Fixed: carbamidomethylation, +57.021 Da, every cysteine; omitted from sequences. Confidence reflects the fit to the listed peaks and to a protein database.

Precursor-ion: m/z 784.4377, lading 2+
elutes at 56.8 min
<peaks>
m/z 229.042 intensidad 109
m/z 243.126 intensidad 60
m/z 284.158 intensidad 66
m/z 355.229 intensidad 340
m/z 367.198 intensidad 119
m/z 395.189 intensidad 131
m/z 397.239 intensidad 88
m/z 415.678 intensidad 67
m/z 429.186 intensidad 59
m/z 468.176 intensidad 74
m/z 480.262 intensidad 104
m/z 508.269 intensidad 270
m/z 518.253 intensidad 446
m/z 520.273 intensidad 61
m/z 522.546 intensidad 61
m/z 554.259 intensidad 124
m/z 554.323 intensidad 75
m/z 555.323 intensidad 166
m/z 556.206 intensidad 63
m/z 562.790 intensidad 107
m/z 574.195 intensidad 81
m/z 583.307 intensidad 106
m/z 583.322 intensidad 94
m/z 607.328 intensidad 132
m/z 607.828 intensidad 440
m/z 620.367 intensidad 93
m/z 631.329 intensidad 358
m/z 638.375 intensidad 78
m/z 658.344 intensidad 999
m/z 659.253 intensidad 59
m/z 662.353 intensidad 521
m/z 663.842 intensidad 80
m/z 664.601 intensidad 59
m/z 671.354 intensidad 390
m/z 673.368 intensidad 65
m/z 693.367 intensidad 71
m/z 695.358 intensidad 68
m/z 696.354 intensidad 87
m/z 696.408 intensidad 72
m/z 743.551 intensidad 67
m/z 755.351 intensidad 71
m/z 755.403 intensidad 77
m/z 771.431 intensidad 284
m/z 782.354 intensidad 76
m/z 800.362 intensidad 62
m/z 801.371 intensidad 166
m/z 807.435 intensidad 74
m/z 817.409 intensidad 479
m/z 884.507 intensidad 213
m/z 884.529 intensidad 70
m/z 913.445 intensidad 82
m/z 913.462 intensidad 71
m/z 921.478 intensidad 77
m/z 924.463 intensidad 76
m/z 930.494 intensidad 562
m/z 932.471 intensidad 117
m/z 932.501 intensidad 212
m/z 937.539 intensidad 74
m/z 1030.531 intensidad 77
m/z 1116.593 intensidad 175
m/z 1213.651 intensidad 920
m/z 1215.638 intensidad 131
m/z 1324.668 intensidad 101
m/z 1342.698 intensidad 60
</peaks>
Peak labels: y5 518.25; y6 631.33; y7 817.41; y8 930.49; y10 1116.59; y11 1213.65; y11^2 607.33; y12^2 671.35; b3 355.23; b6 638.38; b8 937.54; y8-NH3 913.46; y12-NH3 1324.67; y12-H2O^2 662.35; b6-H2O 620.37; int. PSV 284.16; int. PSVI 397.24
Best hit: LLQPSVIWIGNAEK
ID confidence: 0.99
Other possibilities: -
PTMs: none; Formula: C73H118N18O20; Monoisotopic mass: 1566.8770 Da; Bond coverage: 7 of 13

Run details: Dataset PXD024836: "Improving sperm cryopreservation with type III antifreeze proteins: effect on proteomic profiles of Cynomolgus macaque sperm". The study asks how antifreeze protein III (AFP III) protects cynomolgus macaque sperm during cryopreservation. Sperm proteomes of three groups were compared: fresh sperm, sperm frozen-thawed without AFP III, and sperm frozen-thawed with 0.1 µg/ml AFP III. Sample conditions: organism: Macaca fascicularis; material: sperm. The protease here was trypsin. Acquisition instrument: timsTOF Pro.